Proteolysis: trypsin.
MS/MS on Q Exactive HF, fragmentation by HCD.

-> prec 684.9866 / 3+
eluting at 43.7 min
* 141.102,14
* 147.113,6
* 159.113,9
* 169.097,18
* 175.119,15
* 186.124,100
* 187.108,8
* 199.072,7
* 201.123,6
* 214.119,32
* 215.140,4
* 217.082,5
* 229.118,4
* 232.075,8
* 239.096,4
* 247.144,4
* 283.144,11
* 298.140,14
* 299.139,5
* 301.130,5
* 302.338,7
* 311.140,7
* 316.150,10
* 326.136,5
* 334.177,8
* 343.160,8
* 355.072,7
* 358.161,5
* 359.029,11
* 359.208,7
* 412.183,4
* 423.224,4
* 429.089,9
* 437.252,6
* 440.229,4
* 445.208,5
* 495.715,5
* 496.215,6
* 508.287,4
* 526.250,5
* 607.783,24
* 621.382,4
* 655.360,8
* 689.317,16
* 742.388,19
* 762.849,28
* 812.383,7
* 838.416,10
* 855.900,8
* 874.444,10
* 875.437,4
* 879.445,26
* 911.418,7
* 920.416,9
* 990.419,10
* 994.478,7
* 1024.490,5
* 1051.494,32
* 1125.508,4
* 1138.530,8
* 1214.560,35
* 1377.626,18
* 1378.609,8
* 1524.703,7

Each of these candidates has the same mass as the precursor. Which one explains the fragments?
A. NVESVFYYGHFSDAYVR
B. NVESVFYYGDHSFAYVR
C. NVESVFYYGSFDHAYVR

B, sequence NVESVFYYGDHSFAYVR.

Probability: 99%
Peak annotations: 175.12 -> y1, 437.25 -> y3, 508.29 -> y4, 655.36 -> y5, 742.39 -> y6, 879.45 -> y7, 440.23 -> y7++, 994.48 -> y8, 1051.49 -> y9, 526.25 -> y9++, 1214.56 -> y10, 607.78 -> y10++, 1377.63 -> y11, 689.32 -> y11++, 1524.70 -> y12, 762.85 -> y12++, 812.38 -> y13++, 855.90 -> y14++, 920.42 -> y15++, 214.12 -> b2, 343.16 -> b3, 911.42 -> y15-H2O++, 326.14 -> b3-NH3, 412.18 -> b4-H2O, 186.12 -> a2, 159.11 -> internal SV-CO, 169.10 -> internal SV-H2O, 187.11 -> internal SV, 199.07 -> internal ES-H2O, 201.12 -> internal VE-CO, 217.08 -> internal ES, 229.12 -> internal VE, 247.14 -> internal VF, 283.14 -> internal FY-CO, 298.14 -> internal VES-H2O, 311.14 -> internal FY, 316.15 -> internal VES, 334.18 -> internal SVF